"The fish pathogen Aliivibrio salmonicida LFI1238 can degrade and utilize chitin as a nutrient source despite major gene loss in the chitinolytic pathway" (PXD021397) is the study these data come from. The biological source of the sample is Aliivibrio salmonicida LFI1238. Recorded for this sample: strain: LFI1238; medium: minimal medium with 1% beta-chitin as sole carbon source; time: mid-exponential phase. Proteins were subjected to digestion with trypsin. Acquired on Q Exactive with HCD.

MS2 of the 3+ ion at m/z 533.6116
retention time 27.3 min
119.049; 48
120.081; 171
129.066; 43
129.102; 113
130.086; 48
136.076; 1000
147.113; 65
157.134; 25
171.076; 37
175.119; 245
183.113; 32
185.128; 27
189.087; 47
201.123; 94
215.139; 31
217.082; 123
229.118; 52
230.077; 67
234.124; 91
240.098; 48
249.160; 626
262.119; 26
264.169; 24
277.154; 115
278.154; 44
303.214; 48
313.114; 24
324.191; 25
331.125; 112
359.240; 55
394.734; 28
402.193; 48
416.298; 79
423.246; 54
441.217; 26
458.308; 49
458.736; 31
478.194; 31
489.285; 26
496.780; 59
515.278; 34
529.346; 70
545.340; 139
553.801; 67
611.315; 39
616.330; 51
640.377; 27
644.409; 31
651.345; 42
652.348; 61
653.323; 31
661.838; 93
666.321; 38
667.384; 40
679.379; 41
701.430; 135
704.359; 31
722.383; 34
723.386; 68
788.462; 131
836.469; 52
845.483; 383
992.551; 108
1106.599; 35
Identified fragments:
175.119 → y1
303.214 → y2
416.298 → y3
545.340 → y4
644.409 → y5
701.430 → y6
788.462 → y7
394.734 → y7^2
845.483 → y8
423.246 → y8^2
992.551 → y9
496.780 → y9^2
1106.599 → y10
553.801 → y10^2
611.315 → y11^2
661.838 → y12^2
277.154 → b2
264.169 → y4-H2O^2
653.323 → y12-NH3^2
249.160 → a2
189.087 → TD-CO internal
201.123 → VE-CO internal
215.139 → LT internal
217.082 → TD internal
229.118 → VE internal
230.077 → DN internal
234.124 → NF-CO internal
262.119 → NF internal
313.114 → TDN-H2O internal
331.125 → TDN internal
478.194 → TDNF internal
120.081 → imm. F
136.076 → imm. Y
Call: YLTDNFGSGVELKR
Conf.: 0.99
Other contenders: none close
Elemental formula: C71H111N19O23; Calculated mass: 1597.8100 Da; Mass error: +1.8 ppm; Cleavages seen: 12 of 13; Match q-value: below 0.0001; From protein: Arginine/ornithine periplasmic binding protein-dependent transporter (aotJ, B6EH61); Location: 146-159; Observed mass: 1597.813 Da